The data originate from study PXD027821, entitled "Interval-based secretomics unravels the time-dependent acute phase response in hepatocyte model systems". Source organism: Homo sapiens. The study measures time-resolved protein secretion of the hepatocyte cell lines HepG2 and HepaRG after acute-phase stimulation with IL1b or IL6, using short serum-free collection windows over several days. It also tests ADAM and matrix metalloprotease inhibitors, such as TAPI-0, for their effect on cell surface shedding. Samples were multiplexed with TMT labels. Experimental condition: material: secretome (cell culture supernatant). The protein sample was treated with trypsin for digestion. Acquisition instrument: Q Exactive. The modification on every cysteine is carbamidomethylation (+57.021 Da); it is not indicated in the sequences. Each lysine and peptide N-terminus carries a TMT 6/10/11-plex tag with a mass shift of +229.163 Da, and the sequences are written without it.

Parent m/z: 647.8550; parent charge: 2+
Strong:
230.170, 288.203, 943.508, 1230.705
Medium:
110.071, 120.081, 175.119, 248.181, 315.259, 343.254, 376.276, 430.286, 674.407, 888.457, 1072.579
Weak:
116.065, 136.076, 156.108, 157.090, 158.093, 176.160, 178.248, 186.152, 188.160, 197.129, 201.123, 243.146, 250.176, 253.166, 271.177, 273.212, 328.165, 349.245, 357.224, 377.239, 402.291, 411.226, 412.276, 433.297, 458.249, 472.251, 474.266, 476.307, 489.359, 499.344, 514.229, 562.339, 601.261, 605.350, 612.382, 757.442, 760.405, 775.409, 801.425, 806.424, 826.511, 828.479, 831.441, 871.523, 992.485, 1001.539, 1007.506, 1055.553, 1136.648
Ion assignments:
| m/z | ion |
|---|---|
| 120.081 | Imm-F |
| 158.093 | y1-NH3 |
| 175.119 | y1 |
| 230.170 | whole tag |
| 271.177 | y2-NH3 |
| 288.203 | y2 |
| 315.259 | a1 |
| 343.254 | b1 |
| 402.291 | a2 |
| 412.276 | b2-H2O |
| 430.286 | b2 |
| 474.266 | y4 |
| 499.344 | a3 |
| 674.407 | b4 |
| 757.442 | b5-CH4SO |
| 801.425 | y7-CH4SO |
| 828.479 | b6-CH4SO |
| 888.457 | y8-CH4SO |
| 943.508 | b7-CH4SO |
| 1007.506 | b7 |
Best match: LSPFM[Oxidation]ADIR (confidence 0.99)
Mass error: +0.0 ppm
Explained intensity: 65%
Backbone bonds with an ion: 6 of 8
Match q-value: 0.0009
From protein: Filamin-A (FLNA, P21333)
Species: Homo sapiens
Observed mass: 1293.695 Da
Residues whose order the peaks leave open: P3-F4, A6-D7